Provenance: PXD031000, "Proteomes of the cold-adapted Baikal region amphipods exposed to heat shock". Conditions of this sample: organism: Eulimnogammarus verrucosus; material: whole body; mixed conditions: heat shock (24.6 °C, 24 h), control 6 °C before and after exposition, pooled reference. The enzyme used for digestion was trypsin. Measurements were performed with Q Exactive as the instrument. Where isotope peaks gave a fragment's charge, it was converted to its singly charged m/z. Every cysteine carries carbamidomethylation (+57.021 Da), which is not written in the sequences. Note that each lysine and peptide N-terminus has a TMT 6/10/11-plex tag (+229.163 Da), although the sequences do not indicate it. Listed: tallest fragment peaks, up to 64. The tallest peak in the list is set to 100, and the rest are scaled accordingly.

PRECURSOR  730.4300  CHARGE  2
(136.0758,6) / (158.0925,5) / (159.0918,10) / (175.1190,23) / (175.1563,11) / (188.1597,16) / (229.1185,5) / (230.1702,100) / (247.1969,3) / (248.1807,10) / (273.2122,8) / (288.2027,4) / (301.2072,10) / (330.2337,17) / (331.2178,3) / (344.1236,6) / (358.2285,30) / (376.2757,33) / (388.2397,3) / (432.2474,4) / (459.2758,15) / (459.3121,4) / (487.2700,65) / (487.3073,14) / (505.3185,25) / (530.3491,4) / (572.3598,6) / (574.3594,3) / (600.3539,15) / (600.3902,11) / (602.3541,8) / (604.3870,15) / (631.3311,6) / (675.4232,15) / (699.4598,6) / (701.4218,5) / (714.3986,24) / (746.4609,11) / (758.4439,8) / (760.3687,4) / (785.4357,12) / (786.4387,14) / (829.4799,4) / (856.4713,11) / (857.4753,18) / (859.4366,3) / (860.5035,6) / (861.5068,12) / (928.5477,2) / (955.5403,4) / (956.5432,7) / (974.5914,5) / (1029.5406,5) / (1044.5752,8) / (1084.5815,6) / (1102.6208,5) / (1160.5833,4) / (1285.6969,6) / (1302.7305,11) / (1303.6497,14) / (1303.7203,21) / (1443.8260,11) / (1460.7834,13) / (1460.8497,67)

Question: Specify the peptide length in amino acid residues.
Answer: Residues: 9.

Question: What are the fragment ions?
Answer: {"y1": 376.2757, "y2": 505.3185, "y3": 604.3870, "y4": 675.4232, "y5": 746.4609, "y6": 860.5035, "y8": 1102.6208, "b1": 358.2285, "b2": 487.2700, "b3": 600.3539, "b4": 714.3986, "b5": 785.4357, "b6": 856.4713, "b7": 955.5403, "b8": 1084.5815, "y2-H2O": 487.3073, "a1": 330.2337, "a2": 459.2758, "a3": 572.3598, "cleaved tag": 230.1702}

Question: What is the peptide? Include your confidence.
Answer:
  QEINAAVEK (99%)

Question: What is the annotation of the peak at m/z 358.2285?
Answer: For m/z 358.2285, the assignment is b1: the first residue (Q), charge 1+.

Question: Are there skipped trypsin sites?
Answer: Count: 0.

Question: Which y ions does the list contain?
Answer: y1, y2, y3, y4, y5, y6 and y8.